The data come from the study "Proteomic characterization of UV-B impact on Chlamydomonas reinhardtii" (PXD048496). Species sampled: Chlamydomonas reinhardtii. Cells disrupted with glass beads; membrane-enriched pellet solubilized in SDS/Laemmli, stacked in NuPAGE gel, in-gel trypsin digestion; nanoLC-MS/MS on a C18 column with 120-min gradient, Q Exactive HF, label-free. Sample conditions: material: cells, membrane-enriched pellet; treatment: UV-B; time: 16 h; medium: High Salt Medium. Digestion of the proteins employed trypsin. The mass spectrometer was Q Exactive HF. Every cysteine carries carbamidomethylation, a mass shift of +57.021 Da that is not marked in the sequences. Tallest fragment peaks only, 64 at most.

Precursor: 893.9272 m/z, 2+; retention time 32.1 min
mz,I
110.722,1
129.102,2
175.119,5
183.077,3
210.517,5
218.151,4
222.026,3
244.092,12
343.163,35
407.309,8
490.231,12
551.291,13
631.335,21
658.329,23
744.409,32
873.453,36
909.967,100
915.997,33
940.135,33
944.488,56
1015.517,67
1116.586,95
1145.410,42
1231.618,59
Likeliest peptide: AQQNNDTAAELGWAAAR
Assignment confidence: 0.99
Mods: none
Error: +0.2 ppm
Share of listed intensity explained: 53%
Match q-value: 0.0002
Protein match: ADP-ribosylglycohydrolase (CHLRE_11g477950v5, A0A2K3D8I0)
Position in protein: 176-192
Protein's organism: Chlamydomonas reinhardtii
Precursor neutral mass: 1785.840 Da
Peak annotations: y1 at 175.119, y6 at 631.335, y7 at 744.409, y8 at 873.453, y9 at 944.488, y10 at 1015.517, y11 at 1116.586, y12 at 1231.618, b2-NH3 at 183.077